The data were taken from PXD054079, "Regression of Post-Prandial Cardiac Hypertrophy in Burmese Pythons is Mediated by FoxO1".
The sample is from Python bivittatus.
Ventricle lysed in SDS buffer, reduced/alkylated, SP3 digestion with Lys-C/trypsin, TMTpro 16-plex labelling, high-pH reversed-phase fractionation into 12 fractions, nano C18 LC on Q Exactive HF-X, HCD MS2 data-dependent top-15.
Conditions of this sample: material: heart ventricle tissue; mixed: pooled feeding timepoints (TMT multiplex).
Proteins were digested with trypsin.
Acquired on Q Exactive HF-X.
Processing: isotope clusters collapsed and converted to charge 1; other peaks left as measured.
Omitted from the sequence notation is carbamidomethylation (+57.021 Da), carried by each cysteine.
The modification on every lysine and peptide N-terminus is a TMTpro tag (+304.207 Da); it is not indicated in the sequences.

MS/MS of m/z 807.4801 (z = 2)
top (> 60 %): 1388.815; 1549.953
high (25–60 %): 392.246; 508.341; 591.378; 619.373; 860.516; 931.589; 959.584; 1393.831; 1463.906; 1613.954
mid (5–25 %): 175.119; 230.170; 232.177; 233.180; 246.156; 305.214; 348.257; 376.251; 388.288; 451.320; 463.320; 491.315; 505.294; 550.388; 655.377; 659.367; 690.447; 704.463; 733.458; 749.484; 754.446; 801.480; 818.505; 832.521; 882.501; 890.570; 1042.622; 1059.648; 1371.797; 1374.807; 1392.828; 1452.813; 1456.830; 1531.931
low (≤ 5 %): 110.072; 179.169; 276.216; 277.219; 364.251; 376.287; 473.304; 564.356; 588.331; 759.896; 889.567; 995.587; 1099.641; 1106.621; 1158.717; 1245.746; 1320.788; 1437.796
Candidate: SVQLQVM[Oxidation]GK
Match confidence: almost certain, 99%
Modifications: oxidation on M7
Molecular formula: C58[13C]14H126N14[15N]4O20S
Precursor error: -0.7 ppm
Share of listed intensity explained: 50%
Bonds covered: 8 of 8
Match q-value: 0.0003
Source protein: Adenylyl cyclase-associated protein (CAP1, A0A9F2QYB0)
Protein's organism: Python bivittatus
Neutral mass: 1612.946 Da
Stretches of unproven order: none
Labelled peaks: 860.516 -> b5, 619.373 -> b3, 591.378 -> a3, 1613.954 -> precursor, 931.589 -> a6, 508.341 -> y2, 392.246 -> b1, 959.584 -> b6, 491.315 -> b2, 305.214 -> whole tag, 451.320 -> y1, 690.447 -> y4-CH4SO, 655.377 -> y3, 818.505 -> y5-CH4SO, 1042.622 -> b7-CH4SO, 463.320 -> a2, 754.446 -> y4, 1059.648 -> y7-CH4SO, 832.521 -> a5, 882.501 -> y5, 364.251 -> a1, 1158.717 -> y8-CH4SO, 473.304 -> b2-H2O, 995.587 -> y6, 1106.621 -> b7, 1099.641 -> b8-CH4SO